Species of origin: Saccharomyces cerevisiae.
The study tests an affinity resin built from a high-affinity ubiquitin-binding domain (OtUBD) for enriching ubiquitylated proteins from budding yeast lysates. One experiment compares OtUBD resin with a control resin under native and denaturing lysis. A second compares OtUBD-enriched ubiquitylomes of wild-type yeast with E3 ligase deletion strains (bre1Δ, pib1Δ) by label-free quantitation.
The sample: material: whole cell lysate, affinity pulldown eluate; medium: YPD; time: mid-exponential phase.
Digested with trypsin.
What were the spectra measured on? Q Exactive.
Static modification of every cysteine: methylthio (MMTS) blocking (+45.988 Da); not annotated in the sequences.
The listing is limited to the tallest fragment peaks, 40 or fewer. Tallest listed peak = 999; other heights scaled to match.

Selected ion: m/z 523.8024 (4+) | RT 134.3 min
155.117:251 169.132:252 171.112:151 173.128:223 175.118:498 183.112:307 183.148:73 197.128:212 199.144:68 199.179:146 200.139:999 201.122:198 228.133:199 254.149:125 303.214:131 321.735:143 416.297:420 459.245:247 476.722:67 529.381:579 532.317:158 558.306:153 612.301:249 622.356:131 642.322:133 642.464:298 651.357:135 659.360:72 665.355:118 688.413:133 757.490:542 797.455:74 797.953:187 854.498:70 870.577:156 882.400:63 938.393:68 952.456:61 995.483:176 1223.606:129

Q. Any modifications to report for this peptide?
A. No reportable modification.

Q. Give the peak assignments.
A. 173.128 IS-CO internal | 175.118 y1 | 183.112 IS-H2O internal | 200.139 a2 | 201.122 IS internal | 228.133 b2 | 303.214 y2 | 321.735 y5++ | 416.297 y3 | 529.381 y4 | 622.356 y16+++ | 642.464 y5 | 757.490 y6 | 797.455 y13++ | 870.577 y7

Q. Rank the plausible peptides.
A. NISAIHDRDSLIDIILKR, near certain, 99%